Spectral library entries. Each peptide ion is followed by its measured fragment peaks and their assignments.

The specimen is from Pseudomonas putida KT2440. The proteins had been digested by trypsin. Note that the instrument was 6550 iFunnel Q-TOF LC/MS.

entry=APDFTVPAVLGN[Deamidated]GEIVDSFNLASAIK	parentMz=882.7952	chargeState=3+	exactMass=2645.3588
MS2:
86.096 (1000) imm. L/I
1164.625 (449) y11
1065.557 (444) y10
631.311 (414) b6
898.468 (400) b9
72.081 (328) imm. V
739.360 (319)
613.295 (266) b6-H2O
1011.549 (254) b10
147.111 (254) y1
359.117 (245) internal GN[Deamidated]GE
1008.536 (235) y20 2+
716.428 (213) y7
1370.660 (213) b14 isotope
639.357 (174) y12 2+
443.191 (168)
185.134 (160)
213.158 (152) internal VL
884.462 (148)
863.514 (146) y8
87.098 (141) imm. L/I isotope
1277.719 (136) y12
1369.659 (128) b14
852.441 (119)
950.530 (118) y9
951.520 (116)
70.065 (114) imm. P
302.114 (111)
489.302 (111) y5
260.197 (107) y2
818.908 (100)
360.151 (98)
602.392 (92) y6
799.395 (91) b8
1068.552 (89)
364.149 (82) internal DFT
1067.535 (81)
418.264 (80) y4
284.124 (79) b3
230.112 (78) internal ASA
544.263 (76)
268.166 (75) internal VPA
415.188 (73)
449.733 (70)
1019.940 (69)
472.203 (69)
364.680 (68)
741.868 (68)
923.511 (68)
956.963 (68)
818.419 (67) y16 2+
686.359 (65)
299.173 (64) internal NLA
885.393 (63)
1482.752 (62) b15
614.308 (62)
1268.581 (62)
874.950 (61) y17 2+
209.093 (61)
533.242 (61)
442.227 (60)
1153.568 (60)
603.318 (59)
1078.557 (58)
//
ID confidence: fairly high

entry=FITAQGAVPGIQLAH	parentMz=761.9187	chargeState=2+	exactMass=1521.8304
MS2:
735.417 (1000) y7
440.286 (606)
561.302 (587) b5
101.071 (563) imm. Q
450.237 (507)
233.164 (497) a2
788.424 (494) b8
261.159 (453) b2
962.541 (442) y10
599.350 (418)
765.419 (376)
764.838 (327)
120.081 (320) imm. F
528.272 (317)
764.385 (298)
147.111 (280)
752.820 (273)
500.285 (265)
369.183 (262)
156.076 (232) y1
387.250 (222)
468.244 (213)
581.344 (204) y5
72.081 (199) imm. V
1066.613 (198)
866.536 (196)
753.419 (195) prec-NH3 2+
990.930 (188)
325.183 (187)
85.048 (186)
361.226 (186)
362.208 (183) b3
153.062 (181)
86.095 (179) imm. L/I
283.139 (178)
638.372 (178) y6
763.928 (177)
689.369 (173) b7
1090.599 (172) y11
814.320 (169)
347.153 (168)
243.133 (163)
552.315 (163)
285.192 (162)
624.390 (159)
268.165 (157) internal AVP
1161.629 (157) y12
685.778 (156)
191.113 (156)
469.267 (155)
383.202 (153)
510.263 (152)
200.103 (151)
716.870 (148)
344.192 (146) b3-H2O
742.841 (145)
600.337 (144)
457.235 (138)
1133.034 (138)
717.484 (137)
396.220 (135)
301.147 (135)
765.936 (134)
546.301 (133)
//
ID confidence: high